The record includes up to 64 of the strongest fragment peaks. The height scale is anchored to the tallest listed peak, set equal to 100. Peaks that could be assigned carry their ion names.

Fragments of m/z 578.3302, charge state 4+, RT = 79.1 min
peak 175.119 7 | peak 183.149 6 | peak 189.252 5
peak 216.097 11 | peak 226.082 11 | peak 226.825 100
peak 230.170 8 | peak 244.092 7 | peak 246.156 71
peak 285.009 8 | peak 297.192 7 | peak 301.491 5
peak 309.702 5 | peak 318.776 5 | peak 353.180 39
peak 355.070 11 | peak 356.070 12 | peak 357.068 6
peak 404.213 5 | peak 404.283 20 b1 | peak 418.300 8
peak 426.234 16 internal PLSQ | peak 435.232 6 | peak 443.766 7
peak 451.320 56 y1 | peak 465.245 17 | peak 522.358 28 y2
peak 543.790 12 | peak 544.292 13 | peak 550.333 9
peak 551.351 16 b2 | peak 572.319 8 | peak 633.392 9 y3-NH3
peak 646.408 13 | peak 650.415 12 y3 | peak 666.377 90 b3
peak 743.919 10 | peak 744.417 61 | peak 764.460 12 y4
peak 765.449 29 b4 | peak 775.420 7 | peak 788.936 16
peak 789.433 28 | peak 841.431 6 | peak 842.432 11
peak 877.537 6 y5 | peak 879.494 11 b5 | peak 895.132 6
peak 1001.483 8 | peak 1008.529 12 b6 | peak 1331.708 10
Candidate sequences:
1) (+304.21)-VFDVNEPLSQINQAK(+304.21) (very high)
Modified residues: a TMTpro tag on the N-terminus and a TMTpro tag on K15; Molecular formula: C91[13C]14H170N22[15N]4O31; Share of listed intensity explained: 35%

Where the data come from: Protease used: trypsin. Mass spectrometer used: Orbitrap Fusion Lumos.